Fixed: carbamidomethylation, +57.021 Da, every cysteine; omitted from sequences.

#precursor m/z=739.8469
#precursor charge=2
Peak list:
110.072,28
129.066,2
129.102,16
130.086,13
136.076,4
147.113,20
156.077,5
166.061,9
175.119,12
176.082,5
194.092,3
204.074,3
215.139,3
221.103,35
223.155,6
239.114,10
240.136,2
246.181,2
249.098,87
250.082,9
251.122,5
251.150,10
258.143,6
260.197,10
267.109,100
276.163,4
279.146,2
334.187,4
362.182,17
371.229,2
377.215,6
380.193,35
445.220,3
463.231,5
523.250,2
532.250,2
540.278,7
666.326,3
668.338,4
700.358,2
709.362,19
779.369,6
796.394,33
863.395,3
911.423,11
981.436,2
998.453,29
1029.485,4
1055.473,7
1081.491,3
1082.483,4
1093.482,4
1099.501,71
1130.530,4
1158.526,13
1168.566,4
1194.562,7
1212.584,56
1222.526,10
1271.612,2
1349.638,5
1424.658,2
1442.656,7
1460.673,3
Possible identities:
  EHLTSDQQYTTR 99%
Chemical formula: C61H95N19O24
Calculated monoisotopic mass: 1477.6797 Da
Explained intensity: 69%
Bonds covered: 11 of 11
Neutral mass: 1477.679 Da
Order taken from the database: none
Fragment assignments:
- imm H, 110.07
- imm Y, 136.08
- y1, 175.12
- int. LT, 215.14
- int. HL-CO, 223.16
- a2, 239.11
- b2-H2O, 249.10
- int. HL, 251.15
- b2, 267.11
- y2, 276.16
- b3-H2O, 362.18
- y3, 377.22
- b3, 380.19
- b4-H2O, 463.23
- y4-NH3, 523.25
- y4, 540.28
- y11-H2O^2, 666.33
- y5, 668.34
- y6-NH3, 779.37
- y6, 796.39
- y7, 911.42
- y8-NH3, 981.44
- y8, 998.45
- y9-H2O, 1081.49
- y9-NH3, 1082.48
- y9, 1099.50
- y10, 1212.58
- y11, 1349.64

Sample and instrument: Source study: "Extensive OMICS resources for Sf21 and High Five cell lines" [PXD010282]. The study covers Spodoptera frugiperda and Trichoplusia ni. Sample conditions: strain: Sf21; material: cells; extract: tryptic peptides, high pH reversed-phase prefractionated; method: MaxQuant Andromeda peak list, HCD FTMS. Enzyme: trypsin. Where isotope peaks gave a fragment's charge, it was converted to its singly charged m/z.